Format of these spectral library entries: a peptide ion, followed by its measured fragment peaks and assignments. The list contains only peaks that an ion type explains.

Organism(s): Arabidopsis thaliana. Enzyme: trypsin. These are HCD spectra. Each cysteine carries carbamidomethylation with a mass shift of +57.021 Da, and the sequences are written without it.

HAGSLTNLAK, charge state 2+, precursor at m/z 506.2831
[110.0709,999] = immonium H
[129.1019,883] = y1-H2O
[130.0859,358] = y1-NH3
[147.1124,664] = y1
[181.1080,237] = a2
[209.1035,303] = b2
[216.0980,77] = int(AGS)
[218.1491,124] = y2
[466.2365,108] = b5
[549.2738,114] = b6-H2O
[663.3174,124] = b7-H2O
[681.3303,310] = b7
[803.4633,108] = y8
[874.4987,123] = y9
Assignment confidence: confident

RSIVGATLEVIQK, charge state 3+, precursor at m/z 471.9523
[129.1019,697] = y1-H2O
[130.0858,568] = y1-NH3
[147.1125,703] = y1
[228.1345,237] = int(VGA)
[257.1605,492] = b5++
[258.1451,646] = y2-NH3
[275.1725,256] = y2
[329.2295,195] = a3
[342.2026,246] = int(LEV)
[357.2250,406] = b3
[388.2566,347] = y3
[428.2986,278] = a4
[456.2944,296] = b4
[466.2676,523] = precursor-NH3+++
[513.3145,999] = b5
[556.3575,846] = a6
[584.3510,788] = b6
[616.3608,462] = y5
[657.4024,426] = a7
[667.3876,505] = b7-H2O
[685.3958,524] = b7
[729.4532,245] = y6
[927.5156,269] = b9
Assignment confidence: confident

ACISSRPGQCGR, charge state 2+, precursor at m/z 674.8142
[133.0422,30] = immonium C(cam)
[158.0908,54] = y1-NH3
[175.1184,195] = y1
[201.1232,53] = int(IS)
[204.0792,153] = a2
[232.0745,753] = b2
[232.1389,64] = y2
[246.1264,148] = int(CI-CO)
[274.1219,42] = int(CI)
[345.1573,113] = b3
[361.1546,35] = int(CIS)
[375.1479,50] = y3-NH3
[459.2242,70] = y8++
[559.2795,133] = y10++
[577.2494,61] = y5
[665.8094,323] = precursor-H2O++
[666.3049,331] = precursor-NH3++
[813.3770,100] = y7-NH3
[900.4084,318] = y8-NH3
[957.4548,73] = b9
[987.4410,999] = y9-NH3
[1100.5219,453] = y10-NH3
[1117.4902,46] = b10
[1174.5111,105] = b11
Assignment confidence: confident

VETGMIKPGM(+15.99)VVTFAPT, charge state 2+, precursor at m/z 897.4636
[199.1080,63] = y2-H2O
[201.1236,116] = a2
[217.1183,999] = y2
[229.1187,145] = b2
[270.1452,38] = y3-H2O
[288.1565,82] = y3
[290.1178,37] = int(TGM)
[302.1179,58] = int(PGM(+15.99))
[320.1607,33] = int(TFA)
[330.1700,61] = b3
[401.1861,101] = int(PGM(+15.99)V)
[403.2045,50] = int(TGMI)
[430.2140,29] = int(KPGM(+15.99))
[500.2559,105] = int(PGM(+15.99)VV)
[518.2337,71] = b5
[571.2999,33] = b11-H2O++
[603.3228,38] = a6
[613.3052,43] = b6-H2O
[631.3177,75] = b6
[759.4037,34] = b7
[1131.5918,48] = a11
[1159.5823,49] = b11
[1341.6987,50] = b13-H2O
[1513.8035,28] = b15-CH4SO
[1577.8119,36] = b15
Assignment confidence: probable